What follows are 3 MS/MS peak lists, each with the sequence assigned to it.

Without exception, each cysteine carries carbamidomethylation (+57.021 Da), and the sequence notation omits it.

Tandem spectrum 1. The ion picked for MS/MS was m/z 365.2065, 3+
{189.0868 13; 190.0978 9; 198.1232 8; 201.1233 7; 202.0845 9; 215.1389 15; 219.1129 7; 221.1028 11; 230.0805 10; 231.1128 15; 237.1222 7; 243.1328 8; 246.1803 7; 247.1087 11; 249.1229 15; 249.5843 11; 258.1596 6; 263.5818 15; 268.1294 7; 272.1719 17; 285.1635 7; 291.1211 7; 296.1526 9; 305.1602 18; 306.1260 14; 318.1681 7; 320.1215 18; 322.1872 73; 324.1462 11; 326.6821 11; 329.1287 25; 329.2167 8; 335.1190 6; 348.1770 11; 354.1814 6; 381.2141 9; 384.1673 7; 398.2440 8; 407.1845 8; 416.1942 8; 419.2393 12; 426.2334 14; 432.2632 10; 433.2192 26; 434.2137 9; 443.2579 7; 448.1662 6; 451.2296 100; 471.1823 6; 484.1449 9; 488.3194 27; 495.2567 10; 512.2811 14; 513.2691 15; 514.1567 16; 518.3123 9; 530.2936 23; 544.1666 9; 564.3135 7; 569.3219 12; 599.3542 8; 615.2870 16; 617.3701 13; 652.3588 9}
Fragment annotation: 198.1232 b2-H2O, 305.1602 y2-NH3, 322.1872 y2, 329.2167 b3, 426.2334 b4-NH3, 433.2192 y3-H2O, 443.2579 b4, 451.2296 y3, 512.2811 b5-H2O, 513.2691 b5-NH3, 530.2936 b5, 564.3135 y4
Potential peptides:
1. KSLNSIEFR, very high
Explained intensity: 36%; Backbone bonds with an ion: 5 of 8

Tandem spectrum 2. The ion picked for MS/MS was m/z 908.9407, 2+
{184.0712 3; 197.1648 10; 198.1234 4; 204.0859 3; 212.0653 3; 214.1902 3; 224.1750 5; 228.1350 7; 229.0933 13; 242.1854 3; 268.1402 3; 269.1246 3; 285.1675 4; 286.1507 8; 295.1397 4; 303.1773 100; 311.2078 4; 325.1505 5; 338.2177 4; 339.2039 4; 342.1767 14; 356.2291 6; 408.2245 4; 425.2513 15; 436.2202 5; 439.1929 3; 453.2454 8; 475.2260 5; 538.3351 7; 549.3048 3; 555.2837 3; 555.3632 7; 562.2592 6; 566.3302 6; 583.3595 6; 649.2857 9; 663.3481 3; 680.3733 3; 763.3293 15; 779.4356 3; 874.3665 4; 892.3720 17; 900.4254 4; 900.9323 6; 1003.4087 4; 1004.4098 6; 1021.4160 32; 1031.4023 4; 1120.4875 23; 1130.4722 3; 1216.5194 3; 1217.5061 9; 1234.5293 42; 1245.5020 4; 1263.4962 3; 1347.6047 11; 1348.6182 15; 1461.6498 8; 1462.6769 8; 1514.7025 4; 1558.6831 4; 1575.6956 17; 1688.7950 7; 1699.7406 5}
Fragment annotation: 214.1902 a2, 224.1750 b2-H2O, 228.1350 internal-IN, 229.0933 internal-NN, 242.1854 b2, 285.1675 y2-H2O, 286.1507 y2-NH3, 303.1773 y2, 338.2177 b3-H2O, 339.2039 b3-NH3, 342.1767 internal-INN, 356.2291 b3, 453.2454 b4-NH3, 475.2260 y4, 555.3632 a5, 562.2592 y5, 566.3302 b5-NH3, 583.3595 b5, 649.2857 y6, 680.3733 b6-NH3, 763.3293 y7, 779.4356 b7-NH3, 874.3665 y8-H2O, 892.3720 y8, 900.4254 precursor-NH3(2+), 900.9323 precursor-NH3(2+) 13C, 1003.4087 y9-H2O, 1021.4160 y9, 1120.4875 y10, 1216.5194 y11-H2O, 1217.5061 y11-NH3, 1234.5293 y11, 1347.6047 y12, 1348.6182 y12 13C, 1461.6498 y13, 1514.7025 b14, 1558.6831 y14-NH3, 1575.6956 y14, 1688.7950 y15
Potential peptides:
1. KINNLNVEENSSGDQR, very high
Explained intensity: 79%; Backbone bonds with an ion: 13 of 15

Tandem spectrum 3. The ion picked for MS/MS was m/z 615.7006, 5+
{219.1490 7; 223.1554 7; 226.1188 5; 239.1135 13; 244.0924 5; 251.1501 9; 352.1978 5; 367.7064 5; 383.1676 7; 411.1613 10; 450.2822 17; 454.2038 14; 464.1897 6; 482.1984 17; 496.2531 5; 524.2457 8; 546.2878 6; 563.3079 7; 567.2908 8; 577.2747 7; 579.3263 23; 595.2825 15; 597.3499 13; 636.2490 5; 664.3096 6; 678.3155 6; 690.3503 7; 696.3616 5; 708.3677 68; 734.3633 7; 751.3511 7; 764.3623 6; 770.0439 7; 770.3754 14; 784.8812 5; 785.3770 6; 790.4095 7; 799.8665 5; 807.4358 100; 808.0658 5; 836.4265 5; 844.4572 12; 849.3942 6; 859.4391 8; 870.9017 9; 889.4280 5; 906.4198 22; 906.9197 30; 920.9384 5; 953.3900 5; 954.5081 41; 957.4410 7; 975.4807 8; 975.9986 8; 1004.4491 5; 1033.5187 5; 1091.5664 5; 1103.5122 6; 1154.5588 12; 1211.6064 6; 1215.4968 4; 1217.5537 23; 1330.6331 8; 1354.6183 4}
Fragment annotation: 223.1554 internal-HL-CO, 226.1188 b3-H2O, 239.1135 internal-TH, 244.0924 internal-AGD, 251.1501 internal-HL, 352.1978 internal-THL, 411.1613 internal-GDTH, 450.2822 y3, 546.2878 y8(2+), 563.3079 y13(3+), 579.3263 y4, 708.3677 y5, 770.0439 y19(3+), 770.3754 y19(3+) 13C, 790.4095 y6-NH3, 807.4358 y6, 844.4572 y13(2+), 954.5081 y7, 1091.5664 y8, 1154.5588 y19(2+)
Potential peptides:
1. ATAGDTHLGGEDFDNRLVNHFVEEFKR, high
Explained intensity: 51%; Backbone bonds with an ion: 8 of 26

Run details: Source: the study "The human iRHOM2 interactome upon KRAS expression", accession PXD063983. Derived from Homo sapiens. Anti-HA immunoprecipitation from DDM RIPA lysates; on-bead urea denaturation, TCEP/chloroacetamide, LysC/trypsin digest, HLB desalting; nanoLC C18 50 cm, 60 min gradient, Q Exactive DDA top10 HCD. Sample details: material: cells (anti-HA immunoprecipitate); genotype: HA-iRhom2 wild type; treatment: GFP control; medium: DMEM high glucose with 10% FBS; extract: anti-HA pull-down, on-bead tryptic digest. Cleavage enzyme: trypsin. The fragmentation method was HCD, and the measurements were made on Q Exactive.